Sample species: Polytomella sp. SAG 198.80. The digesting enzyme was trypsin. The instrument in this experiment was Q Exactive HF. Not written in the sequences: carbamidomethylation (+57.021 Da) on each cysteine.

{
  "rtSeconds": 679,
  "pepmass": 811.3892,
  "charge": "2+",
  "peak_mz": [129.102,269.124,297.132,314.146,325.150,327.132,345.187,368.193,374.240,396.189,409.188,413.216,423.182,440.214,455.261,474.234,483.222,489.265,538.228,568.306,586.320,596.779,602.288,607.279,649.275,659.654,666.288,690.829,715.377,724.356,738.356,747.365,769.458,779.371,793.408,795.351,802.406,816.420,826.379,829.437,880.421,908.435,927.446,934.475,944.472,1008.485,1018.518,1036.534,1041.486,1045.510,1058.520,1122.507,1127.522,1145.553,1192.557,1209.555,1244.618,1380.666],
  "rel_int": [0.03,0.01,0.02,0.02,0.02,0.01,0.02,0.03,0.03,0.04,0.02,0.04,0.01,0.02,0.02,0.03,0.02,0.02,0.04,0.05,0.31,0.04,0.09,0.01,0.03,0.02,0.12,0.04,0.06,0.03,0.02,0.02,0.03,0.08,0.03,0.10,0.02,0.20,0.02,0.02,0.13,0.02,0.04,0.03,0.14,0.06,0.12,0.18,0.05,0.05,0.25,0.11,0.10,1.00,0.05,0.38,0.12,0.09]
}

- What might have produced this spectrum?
  * GAANVSNQTIQESM(+15.99)R, firm

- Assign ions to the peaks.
  b4: 314.146
y3-CH4SO: 345.187
b5-NH3: 396.189
y3: 409.188
b5: 413.216
y4-CH4SO: 474.234
b6-NH3: 483.222
y4: 538.228
y5-CH4SO: 602.288
y5: 666.288
y6-CH4SO: 715.377
y13-H2O++: 738.356
y13++: 747.365
y6: 779.371
y7-CH4SO: 816.420
b9-NH3: 826.379
y7: 880.421
y8: 1008.485
y9-CH4SO: 1058.520
y9: 1122.507
y10-CH4SO: 1145.553
y10: 1209.555
y11-CH4SO: 1244.618

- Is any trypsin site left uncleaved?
  Zero.

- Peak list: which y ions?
  y3, y4, y5, y6, y7, y8, y9, y10 and y13.